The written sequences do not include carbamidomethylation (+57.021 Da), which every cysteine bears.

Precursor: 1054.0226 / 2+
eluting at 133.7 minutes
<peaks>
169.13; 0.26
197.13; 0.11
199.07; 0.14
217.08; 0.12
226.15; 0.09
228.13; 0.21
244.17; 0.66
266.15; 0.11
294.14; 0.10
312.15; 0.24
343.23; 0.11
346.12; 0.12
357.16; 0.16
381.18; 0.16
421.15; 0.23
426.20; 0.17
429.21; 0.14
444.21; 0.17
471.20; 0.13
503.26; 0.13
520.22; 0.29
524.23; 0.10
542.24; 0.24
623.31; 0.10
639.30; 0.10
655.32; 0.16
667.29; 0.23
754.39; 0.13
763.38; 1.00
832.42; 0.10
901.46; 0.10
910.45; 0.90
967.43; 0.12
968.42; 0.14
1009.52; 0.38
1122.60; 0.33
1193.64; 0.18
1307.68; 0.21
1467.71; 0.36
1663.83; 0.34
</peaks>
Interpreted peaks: 169.13 is internal PV-CO | 197.13 is internal PV | 199.07 is b2-H2O | 217.08 is b2 | 226.15 is y2-H2O | 228.13 is internal LN | 244.17 is y2 | 312.15 is b3-H2O | 343.23 is y3 | 346.12 is internal CNA | 357.16 is internal PVC | 421.15 is internal PYC | 426.20 is b4-H2O | 444.21 is b4 | 471.20 is internal NPVC | 503.26 is y4 | 520.22 is internal PYCV | 524.23 is b5-NH3 | 542.24 is internal PVCNA | 623.31 is b6-NH3 | 655.32 is internal PVCNAL | 763.38 is y6 | 832.42 is y14²⁺ | 910.45 is y7 | 967.43 is b9-H2O | 968.42 is b9-NH3 | 1009.52 is y8 | 1122.60 is y9 | 1193.64 is y10 | 1307.68 is y11 | 1467.71 is y12 | 1663.83 is y14
ID: ESLNPVCNALVFPYCVPK [99%]
Calculated monoisotopic mass: 2106.0278 Da
Matched intensity: 88%
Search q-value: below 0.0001
Precursor neutral mass: 2106.031 Da
Order not shown by the fragments: E1-S2, L3-N4, P5-V6, P13-Y14, P17-K18

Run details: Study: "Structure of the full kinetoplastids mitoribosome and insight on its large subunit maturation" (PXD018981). Organisms in this study: Leishmania tarentolae and Trypanosoma cruzi cruzi. Cleavage enzyme: trypsin. Acquisition was done on Q Exactive.